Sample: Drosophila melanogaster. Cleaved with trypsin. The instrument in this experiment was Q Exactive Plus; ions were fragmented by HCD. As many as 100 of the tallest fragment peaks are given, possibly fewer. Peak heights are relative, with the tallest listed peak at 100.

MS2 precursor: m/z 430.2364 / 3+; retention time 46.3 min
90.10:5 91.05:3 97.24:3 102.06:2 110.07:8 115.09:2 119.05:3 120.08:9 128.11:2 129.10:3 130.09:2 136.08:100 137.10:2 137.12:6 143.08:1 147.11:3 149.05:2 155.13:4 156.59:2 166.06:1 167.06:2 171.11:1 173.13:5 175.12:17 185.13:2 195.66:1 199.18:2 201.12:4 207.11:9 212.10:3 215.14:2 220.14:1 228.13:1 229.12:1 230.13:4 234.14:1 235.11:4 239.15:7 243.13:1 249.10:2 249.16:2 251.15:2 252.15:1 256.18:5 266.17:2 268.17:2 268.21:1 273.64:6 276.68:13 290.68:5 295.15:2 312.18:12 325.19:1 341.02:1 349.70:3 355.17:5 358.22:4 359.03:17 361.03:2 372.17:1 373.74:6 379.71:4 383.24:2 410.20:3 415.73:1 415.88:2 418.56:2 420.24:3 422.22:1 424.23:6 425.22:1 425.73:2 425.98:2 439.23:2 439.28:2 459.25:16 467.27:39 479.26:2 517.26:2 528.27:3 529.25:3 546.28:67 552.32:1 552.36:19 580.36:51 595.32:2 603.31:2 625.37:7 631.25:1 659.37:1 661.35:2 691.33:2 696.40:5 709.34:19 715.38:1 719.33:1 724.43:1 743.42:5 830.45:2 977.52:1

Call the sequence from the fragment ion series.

The precursor is at m/z 430.2364, its charge is 3+, and its neutral mass is 1287.687 Da.

Start at 19.018 (water plus a proton) and follow the y series from the C-terminus:
y1 175.12: +156.10 = R
y2 312.18: +137.06 = H
y3 459.25: +147.07 = F
y4 546.28: +87.03 = S
y5 709.34: +163.06 = Y
What remains between the final y ion and the whole peptide (MH+)? 579.35 = an unresolved gap

b ions, from the N-terminus, starting at a proton (1.007):
b2 256.18: +255.17 = a gap, perhaps R + V
b4 467.27: +211.09 = a gap, perhaps N + P
b5 580.36: +113.09 = L/I
b6 743.42: +163.06 = Y
b7 830.45: +87.03 = S
b8 977.52: +147.07 = F
Subtract the last b ion from the whole peptide (MH+, less water): 293.16 = a gap, perhaps H + R

What the steps support is (255.17 Da)(211.09 Da)LYSFHR; they leave the rest open. L is written for L/I.

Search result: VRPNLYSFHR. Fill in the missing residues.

255.17: VR, 255.170 by calculation
211.09: PN, 211.096 by calculation
Its calculated mass is 1287.684 Da, and the precursor gives 1287.687.

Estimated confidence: 99%
Peak identities:
- 175.12: y1 +R
- 312.18: y2 +H
- 156.59: y2²⁺
- 459.25: y3 +F
- 230.13: y3²⁺
- 546.28: y4 +S
- 273.64: y4²⁺
- 709.34: y5 +Y
- 355.17: y5²⁺
- 517.26: y8²⁺ +PNL
- 595.32: y9²⁺ +R
- 256.18: b2 +VR
- 467.27: b4 +PN
- 234.14: b4²⁺
- 580.36: b5 +L
- 290.68: b5²⁺
- 743.42: b6 +Y
- 830.45: b7 +S
- 415.73: b7²⁺
- 977.52: b8 +F
- 295.15: y2-NH3
- 528.27: y4-H2O
- 529.25: y4-NH3
- 691.33: y5-H2O
- 239.15: b2-NH3
- 439.28: a4
- 552.36: a5
- 424.23: precursor-H2O³⁺
- 207.11: internal SF-CO
- 212.10: internal PN
- 228.13: internal NL
- 235.11: internal SF
- 325.19: internal PNL
- 372.17: internal SFH
- 110.07: immonium H
- 120.08: immonium F
- 136.08: immonium Y